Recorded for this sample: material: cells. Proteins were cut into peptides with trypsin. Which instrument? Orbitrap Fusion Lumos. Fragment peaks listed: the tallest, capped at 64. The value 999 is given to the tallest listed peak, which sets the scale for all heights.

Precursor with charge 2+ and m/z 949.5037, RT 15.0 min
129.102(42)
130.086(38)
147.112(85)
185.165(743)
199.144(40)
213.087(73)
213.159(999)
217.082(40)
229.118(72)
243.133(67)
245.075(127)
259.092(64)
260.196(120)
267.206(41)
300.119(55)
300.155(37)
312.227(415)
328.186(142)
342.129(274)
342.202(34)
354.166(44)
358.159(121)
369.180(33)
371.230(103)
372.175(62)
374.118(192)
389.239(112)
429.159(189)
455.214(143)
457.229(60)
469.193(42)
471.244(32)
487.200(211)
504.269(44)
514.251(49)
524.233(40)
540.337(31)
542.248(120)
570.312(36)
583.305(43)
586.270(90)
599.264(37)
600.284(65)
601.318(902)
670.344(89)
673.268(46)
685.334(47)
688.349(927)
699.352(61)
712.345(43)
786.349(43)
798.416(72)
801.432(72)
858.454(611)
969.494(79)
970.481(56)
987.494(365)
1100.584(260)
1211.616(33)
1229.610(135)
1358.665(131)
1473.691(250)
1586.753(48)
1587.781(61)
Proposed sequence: LVVLDEELEGISPDELK
ID confidence: 0.99
Mods: none
Share of listed intensity explained: 89%
Cleavages seen: 15 of 16
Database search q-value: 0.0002
Fragment assignments: 129.10 y1-H2O, 130.09 y1-NH3, 147.11 y1, 185.17 a2, 199.14 int. VV, 213.09 int. PD, 213.16 b2, 217.08 int. DE-CO, 229.12 int. LD, 243.13 int. EL, 245.08 int. DE, 259.09 int. EE, 260.20 y2, 300.12 int. SPD, 300.16 int. LEG, 312.23 b3, 328.19 int. VLD, 342.13 int. PDE, 354.17 int. EEL-H2O, 358.16 int. LDE, 371.23 y3-H2O, 372.18 int. EEL, 374.12 int. DEE, 389.24 y3, 429.16 int. SPDE, 455.21 int. PDEL, 457.23 int. VLDE, 487.20 int. LDEE, 504.27 y4, 540.34 b5, 583.31 y5-H2O, 601.32 y5, 670.34 y6-H2O, 688.35 y6, 798.42 b7, 801.43 y7, 858.45 y8, 969.49 y9-H2O, 987.49 y9, 1100.58 y10, 1211.62 y11-H2O, 1229.61 y11, 1358.67 y12, 1473.69 y13